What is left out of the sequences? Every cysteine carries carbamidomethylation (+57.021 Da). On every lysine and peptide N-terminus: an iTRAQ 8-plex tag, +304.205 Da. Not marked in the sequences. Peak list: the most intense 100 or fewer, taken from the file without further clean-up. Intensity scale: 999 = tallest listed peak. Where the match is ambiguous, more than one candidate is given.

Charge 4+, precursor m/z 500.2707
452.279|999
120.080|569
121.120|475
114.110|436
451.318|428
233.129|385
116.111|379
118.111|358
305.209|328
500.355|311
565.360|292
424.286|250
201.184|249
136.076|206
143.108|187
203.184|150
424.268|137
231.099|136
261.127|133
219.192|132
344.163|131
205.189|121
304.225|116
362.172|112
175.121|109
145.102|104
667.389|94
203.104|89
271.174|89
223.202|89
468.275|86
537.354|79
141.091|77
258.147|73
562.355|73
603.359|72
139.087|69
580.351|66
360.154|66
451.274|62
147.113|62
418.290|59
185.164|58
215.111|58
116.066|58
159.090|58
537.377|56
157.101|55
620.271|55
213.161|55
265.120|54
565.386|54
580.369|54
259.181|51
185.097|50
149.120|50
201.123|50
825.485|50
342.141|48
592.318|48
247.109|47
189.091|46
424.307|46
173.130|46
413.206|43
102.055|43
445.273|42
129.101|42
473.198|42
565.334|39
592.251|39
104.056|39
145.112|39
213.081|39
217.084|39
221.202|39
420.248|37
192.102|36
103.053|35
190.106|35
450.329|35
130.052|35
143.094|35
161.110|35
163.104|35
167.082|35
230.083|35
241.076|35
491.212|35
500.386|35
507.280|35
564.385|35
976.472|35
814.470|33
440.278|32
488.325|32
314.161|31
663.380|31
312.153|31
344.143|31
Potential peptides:
1. FIPYTEEFSEK (confident, 99%)
Theoretical neutral mass: 1997.0607 Da | Mass error: -3.5 ppm | Intensity explained: 40% | Backbone bonds with an ion: 7 of 10 | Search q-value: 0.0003 | Protein: DDHD domain-containing protein (SEC23IP, A0ABI7X0V6) | Location: 359-369 | Taxon: Felis catus | Precursor neutral mass: 1997.054 Da | Residues whose order the peaks leave open: P3-Y4, T5-E7
Ions assigned: Imm-E 102.055, reporter ion 114.110, reporter ion 116.111, reporter ion 118.111, reporter ion 121.120, Imm-Y 136.076, internal PYT 362.172, a1 424.286, y1 451.318, b1 452.279, internal PYTE 491.212, a2 537.377, y2-H2O 562.355, b2 565.360, y2 580.369, y3 667.389, y4 814.470, b4 825.485

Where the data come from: Derived from Felis catus. Sample details: time: 7 days post-infection. Peptides were generated by digestion with trypsin. Data were collected on TripleTOF 5600.